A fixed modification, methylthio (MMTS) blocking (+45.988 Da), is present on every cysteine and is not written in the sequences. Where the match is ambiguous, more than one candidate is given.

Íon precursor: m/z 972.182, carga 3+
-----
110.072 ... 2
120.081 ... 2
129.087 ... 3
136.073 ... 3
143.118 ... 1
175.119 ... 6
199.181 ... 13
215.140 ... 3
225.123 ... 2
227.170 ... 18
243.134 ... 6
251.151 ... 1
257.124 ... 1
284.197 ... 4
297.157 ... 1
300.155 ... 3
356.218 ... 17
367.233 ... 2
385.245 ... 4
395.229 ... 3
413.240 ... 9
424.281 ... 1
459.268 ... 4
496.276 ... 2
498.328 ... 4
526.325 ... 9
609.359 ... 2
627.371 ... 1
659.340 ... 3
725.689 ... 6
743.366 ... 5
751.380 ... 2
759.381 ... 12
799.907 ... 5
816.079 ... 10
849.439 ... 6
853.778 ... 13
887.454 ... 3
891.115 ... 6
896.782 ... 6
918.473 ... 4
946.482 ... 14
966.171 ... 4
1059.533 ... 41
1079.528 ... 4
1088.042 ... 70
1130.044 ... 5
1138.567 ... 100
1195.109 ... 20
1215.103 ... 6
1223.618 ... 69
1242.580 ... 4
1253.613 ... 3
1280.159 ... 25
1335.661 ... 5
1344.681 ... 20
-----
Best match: ILELGITGPEGHVLSRPEEVEAEAVNR
Certainty: 99%
Other possibilities: none in contention
Molecular formula: C126H208N36O43
Calculated mass: 2913.5196 Da
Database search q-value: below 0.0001
Neutral mass: 2913.524 Da
Assignments: 110.072 is Imm-H; 175.119 is y1; 199.181 is a2; 215.140 is IT internal; 225.123 is LE-18 internal; 243.134 is LE internal; 284.197 is LGI internal; 300.155 is ELG internal; 356.218 is b3; 385.245 is LGIT internal; 413.240 is LELG internal; 459.268 is y4; 498.328 is a5; 526.325 is b5; 659.340 is y6; 743.366 is y13^2+; 799.907 is y14^2+; 849.439 is y15^2+; 853.778 is y24^3+; 887.454 is y8; 946.482 is y17^2+; 966.171 is prec-18^3+; 1059.533 is y19^2+; 1079.528 is y20-17^2+; 1088.042 is y20^2+; 1130.044 is y21-17^2+; 1138.567 is y21^2+; 1195.109 is y22^2+; 1215.103 is y23-17^2+; 1223.618 is y23^2+; 1242.580 is y11; 1280.159 is y24^2+; 1335.661 is y25-18^2+; 1344.681 is y25^2+

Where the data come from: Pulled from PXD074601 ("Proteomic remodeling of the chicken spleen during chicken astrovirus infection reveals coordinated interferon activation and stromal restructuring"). Organism(s): Gallus gallus. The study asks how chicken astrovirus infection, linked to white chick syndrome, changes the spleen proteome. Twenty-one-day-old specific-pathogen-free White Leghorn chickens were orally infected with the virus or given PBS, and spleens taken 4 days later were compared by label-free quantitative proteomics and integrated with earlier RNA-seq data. Experimental condition: strain: specific-pathogen-free White Leghorn; material: spleen; time: 4 days post-infection. Protein digestion was performed with trypsin. Which instrument? Q Exactive.